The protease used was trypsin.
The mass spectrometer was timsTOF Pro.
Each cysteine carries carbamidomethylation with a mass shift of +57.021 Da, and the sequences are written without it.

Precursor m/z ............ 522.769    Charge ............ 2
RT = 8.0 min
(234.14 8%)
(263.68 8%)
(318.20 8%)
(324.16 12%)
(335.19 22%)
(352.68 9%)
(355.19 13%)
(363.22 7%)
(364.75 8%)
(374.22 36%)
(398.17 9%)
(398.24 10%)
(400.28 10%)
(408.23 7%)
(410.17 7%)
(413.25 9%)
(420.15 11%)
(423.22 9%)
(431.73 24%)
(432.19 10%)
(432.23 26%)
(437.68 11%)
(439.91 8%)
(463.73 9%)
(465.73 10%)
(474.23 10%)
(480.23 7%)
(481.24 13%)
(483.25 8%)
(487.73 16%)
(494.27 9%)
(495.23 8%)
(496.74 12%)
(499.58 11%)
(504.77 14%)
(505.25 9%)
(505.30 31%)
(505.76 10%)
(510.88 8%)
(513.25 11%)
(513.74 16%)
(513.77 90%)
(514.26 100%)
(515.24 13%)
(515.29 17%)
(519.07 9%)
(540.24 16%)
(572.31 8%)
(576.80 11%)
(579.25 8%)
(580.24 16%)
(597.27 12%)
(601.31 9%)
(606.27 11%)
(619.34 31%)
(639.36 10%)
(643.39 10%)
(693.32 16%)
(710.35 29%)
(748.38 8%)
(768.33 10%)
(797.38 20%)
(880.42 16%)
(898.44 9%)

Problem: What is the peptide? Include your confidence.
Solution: [-17.0265]-QADKNGISTK [99%]

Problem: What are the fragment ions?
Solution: 335.19 y3 | 374.22 y7²⁺ | 423.22 y8-NH3²⁺ | 431.73 y8²⁺ | 432.23 y8²⁺+i | 505.30 y5 | 513.77 precursor-H2O²⁺ | 514.26 precursor-NH3²⁺ | 540.24 b5 | 579.25 b6-H2O | 580.24 b6-NH3 | 597.27 b6 | 619.34 y6 | 693.32 b7-NH3 | 710.35 b7 | 797.38 b8 | 880.42 b9-H2O | 898.44 b9

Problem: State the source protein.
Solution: Complement C3 (C3, Q2UVX4), residues 779 to 788.

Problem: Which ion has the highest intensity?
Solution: The peak at m/z 514.26 is the ion precursor-NH3²⁺, which here means the whole peptide after loss of ammonia.

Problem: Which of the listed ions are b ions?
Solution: b5, b6, b7, b8 and b9.

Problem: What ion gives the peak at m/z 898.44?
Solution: m/z 898.44 is assigned as b9, that is, the first 9 residues (QADKNGIST), charge 1+.